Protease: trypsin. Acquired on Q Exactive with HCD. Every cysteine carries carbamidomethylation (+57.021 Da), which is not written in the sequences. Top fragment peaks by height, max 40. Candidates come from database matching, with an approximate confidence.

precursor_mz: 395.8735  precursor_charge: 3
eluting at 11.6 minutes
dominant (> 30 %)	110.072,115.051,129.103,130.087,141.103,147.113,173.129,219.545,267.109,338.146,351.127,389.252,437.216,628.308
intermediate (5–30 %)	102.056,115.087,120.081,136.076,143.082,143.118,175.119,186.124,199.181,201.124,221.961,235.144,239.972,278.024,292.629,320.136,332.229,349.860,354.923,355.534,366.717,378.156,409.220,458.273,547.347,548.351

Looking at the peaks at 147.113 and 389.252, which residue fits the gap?
The interval measures 242.139 and matches lysine (K) with a diglycine remnant of ubiquitin, residue mass 242.138.

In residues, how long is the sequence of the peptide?
9 amino acid residues.

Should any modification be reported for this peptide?
Yes. What should be reported: oxidation on M5 and a diglycine remnant of ubiquitin on K8.

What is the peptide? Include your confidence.
HEAVM[Oxidation]NVK[GG]K
How sure: 99%
Runners-up: n/a

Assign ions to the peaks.
| m/z | ion |
|---|---|
| 147.113 | y1 |
| 389.252 | y2 |
| 267.109 | b2 |
| 338.146 | b3 |
| 437.216 | b4 |
| 292.629 | b5^2+ |
| 129.103 | y1-H2O |
| 130.087 | y1-NH3 |
| 320.136 | b3-H2O |
| 409.220 | a4 |
| 102.056 | immonium E |
| 110.072 | immonium H |

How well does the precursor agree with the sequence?
The calculated m/z comes out at 395.8730, for an error of +1.2 ppm.

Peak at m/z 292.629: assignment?
m/z 292.629: b5^2+, the first 5 residues (HEAVM), charge 2+.